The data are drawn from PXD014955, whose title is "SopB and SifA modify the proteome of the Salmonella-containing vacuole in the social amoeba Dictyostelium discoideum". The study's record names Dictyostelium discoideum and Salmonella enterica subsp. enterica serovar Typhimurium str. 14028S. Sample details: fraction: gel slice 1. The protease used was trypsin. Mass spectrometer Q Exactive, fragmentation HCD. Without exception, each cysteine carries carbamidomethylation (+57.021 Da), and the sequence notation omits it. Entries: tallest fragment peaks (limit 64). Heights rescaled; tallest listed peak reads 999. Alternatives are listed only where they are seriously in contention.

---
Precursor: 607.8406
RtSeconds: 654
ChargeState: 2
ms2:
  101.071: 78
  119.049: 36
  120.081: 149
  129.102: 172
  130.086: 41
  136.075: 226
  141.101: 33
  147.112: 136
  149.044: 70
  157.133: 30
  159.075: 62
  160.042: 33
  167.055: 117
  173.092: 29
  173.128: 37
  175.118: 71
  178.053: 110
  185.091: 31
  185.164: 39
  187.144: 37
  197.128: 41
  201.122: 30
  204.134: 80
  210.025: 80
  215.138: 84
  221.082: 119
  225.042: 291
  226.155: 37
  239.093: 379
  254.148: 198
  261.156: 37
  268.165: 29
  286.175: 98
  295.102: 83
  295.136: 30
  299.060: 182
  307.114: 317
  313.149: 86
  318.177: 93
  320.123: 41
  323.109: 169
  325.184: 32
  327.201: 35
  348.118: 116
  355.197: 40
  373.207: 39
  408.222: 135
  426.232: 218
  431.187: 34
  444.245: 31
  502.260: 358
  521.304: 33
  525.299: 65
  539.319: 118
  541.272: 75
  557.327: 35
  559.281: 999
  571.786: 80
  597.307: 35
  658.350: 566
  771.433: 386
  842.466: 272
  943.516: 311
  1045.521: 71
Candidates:
  GTITALVGPSGGGK | 0.99
PTMs: none
Molecular formula: C52H91N15O18
Measured neutral mass: 1213.667 Da
Stretches of unproven order: G1-T2, P9-S10
Peak assignments: 129.102 y1-18, 130.086 y1-17, 147.112 y1, 159.075 b2, 173.092 int. TA, 185.091 int. PS, 187.144 int. TI-28, 197.128 int. TI-18, 204.134 y2, 215.138 int. TI, 254.148 b3-18, 261.156 y3, 268.165 int. ITA-18, 286.175 int. ITA, 318.177 y4, 355.197 b4-18, 373.207 b4, 426.232 b5-18, 444.245 b5, 502.260 y6, 539.319 b6-18, 541.272 y7-18, 557.327 b6, 559.281 y7, 658.350 y8, 771.433 y9, 842.466 y10, 943.516 y11